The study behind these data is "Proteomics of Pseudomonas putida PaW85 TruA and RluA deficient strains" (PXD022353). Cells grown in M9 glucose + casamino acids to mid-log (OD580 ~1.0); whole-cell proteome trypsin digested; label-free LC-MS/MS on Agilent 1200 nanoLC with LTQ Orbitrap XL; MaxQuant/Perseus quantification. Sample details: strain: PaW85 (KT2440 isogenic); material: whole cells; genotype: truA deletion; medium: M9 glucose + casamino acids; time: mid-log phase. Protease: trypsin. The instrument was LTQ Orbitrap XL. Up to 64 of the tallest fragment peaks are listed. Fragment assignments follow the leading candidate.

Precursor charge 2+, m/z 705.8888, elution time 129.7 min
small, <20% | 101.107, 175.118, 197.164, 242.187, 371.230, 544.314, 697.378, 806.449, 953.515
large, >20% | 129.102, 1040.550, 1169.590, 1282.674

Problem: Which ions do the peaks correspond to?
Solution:
y1 175.118
y4 544.314
y6 806.449
y7 953.515
y8 1040.550
y9 1169.590
y10 1282.674
b2 242.187
b3 371.230
a1 101.107
precursor-NH3^2 697.378

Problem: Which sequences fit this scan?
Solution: KIESFVYQLQR
Certainty: 99%
Also possible: none found

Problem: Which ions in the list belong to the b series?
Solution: b2 and b3.